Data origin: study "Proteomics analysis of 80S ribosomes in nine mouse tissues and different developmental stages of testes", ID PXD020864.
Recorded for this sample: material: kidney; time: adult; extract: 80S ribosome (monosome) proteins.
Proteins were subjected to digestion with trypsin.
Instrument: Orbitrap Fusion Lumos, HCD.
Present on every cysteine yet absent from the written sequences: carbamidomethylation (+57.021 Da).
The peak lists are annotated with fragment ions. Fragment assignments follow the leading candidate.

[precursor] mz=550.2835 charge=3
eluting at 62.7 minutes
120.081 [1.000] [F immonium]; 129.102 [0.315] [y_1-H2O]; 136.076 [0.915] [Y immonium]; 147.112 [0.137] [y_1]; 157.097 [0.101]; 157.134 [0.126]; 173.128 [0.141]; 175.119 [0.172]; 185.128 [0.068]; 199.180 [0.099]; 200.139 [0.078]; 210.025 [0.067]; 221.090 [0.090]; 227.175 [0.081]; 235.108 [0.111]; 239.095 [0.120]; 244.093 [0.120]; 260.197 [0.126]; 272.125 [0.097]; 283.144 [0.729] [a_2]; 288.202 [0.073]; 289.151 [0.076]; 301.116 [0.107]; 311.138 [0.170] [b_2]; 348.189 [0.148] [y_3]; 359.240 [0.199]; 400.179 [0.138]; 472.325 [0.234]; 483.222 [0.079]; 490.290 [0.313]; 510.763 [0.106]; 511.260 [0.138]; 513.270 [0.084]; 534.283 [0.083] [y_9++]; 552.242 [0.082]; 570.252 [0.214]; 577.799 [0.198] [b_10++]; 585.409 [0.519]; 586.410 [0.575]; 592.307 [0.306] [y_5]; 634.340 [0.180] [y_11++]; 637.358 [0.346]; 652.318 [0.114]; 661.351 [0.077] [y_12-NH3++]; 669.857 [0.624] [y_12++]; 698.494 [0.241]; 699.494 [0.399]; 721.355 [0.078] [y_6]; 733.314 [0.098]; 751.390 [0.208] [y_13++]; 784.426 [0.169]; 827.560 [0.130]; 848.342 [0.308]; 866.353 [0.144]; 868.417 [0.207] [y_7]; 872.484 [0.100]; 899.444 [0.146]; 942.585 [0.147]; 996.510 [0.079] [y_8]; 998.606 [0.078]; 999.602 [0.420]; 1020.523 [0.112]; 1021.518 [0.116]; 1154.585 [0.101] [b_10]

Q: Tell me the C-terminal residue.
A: Lysine, symbol K.

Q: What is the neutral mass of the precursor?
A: The calculation (m/z − 1.00728) × 3 returns 1647.829 Da.

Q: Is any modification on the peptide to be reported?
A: No modifications to list.

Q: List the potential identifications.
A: FYALSAKFEPFSNK
Confidence: 99%
Could also be: none
Looks chimeric with: VGDQILLAIR/2 at m/z 549.34, with b_2 157.097, y_1 175.119, b_3 272.125, y_2 288.202, y_3 359.240, y_4 472.325, b_5 513.270, y_5 585.409, y_6 698.494, y_9 998.606